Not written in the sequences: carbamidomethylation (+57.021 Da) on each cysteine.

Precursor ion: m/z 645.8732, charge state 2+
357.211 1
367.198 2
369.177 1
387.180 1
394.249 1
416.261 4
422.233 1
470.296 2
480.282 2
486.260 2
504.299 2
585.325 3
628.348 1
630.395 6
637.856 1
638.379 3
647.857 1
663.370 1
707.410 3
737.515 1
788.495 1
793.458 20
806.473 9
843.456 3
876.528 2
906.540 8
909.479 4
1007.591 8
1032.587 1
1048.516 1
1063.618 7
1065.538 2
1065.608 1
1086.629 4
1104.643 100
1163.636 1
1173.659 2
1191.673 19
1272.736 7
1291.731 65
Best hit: VSPTLYK[+86.0368]QLR
Match probability: 0.90
Modifications: hydroxyisobutyrylation on K7; Formula: C59H99N15O17; Precursor error: -1.9 ppm; Explained intensity: 58%; Cleavages seen: 7 of 9; Species: Mus musculus; Measured neutral mass: 1289.732 Da; Order not shown by the fragments: Q8-R10
Assigned peaks: {"y3": 416.261, "y4": 630.395, "y5": 793.458, "y6": 906.540, "y7": 1007.591, "y7++": 504.299, "y8": 1104.643, "y9": 1191.673, "y8-H2O": 1086.629, "y9-H2O": 1173.659, "b4-H2O": 367.198, "b5-H2O": 480.282}

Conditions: Biological source: Mus musculus. Sample details: material: kidney. Digestion enzyme: trypsin. The instrument used was timsTOF Pro. The software merged each recognised isotope cluster into one peak at charge 1.